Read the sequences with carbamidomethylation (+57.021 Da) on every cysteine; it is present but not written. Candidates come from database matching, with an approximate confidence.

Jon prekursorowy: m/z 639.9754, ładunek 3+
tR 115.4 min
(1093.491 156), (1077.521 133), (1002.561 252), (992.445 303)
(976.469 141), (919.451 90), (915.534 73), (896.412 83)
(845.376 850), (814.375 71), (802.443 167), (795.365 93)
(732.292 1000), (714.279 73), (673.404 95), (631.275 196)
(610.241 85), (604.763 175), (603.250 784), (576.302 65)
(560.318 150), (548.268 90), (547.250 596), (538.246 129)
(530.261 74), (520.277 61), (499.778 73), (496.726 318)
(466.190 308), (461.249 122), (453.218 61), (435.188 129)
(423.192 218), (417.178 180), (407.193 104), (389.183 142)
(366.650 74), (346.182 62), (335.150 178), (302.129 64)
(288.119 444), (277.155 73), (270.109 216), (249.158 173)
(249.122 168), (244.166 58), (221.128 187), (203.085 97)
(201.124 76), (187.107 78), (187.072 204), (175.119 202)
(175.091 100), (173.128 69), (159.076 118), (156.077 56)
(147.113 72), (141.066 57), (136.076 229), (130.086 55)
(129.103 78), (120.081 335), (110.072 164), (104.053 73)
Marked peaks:
  175.12 y1 +R
  795.37 y7
  896.41 y8 +T
  610.24 b5
  389.18 y7-H2O++
  453.22 b8-H2O++
  110.07 immonium H
  120.08 immonium F
Suggested sequence: PCSQHIISVTGFVDSDR
ID confidence: 55%
Close rivals: KAESKNALENYSYNMR [5%]; something else [40%]
The evidence is split between these peptides.

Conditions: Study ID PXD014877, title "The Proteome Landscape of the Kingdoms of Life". Recorded for this sample: organism: Gallus gallus; fraction: high-pH fraction 7. Protein cleavage by trypsin. Instrument: Q Exactive, HCD.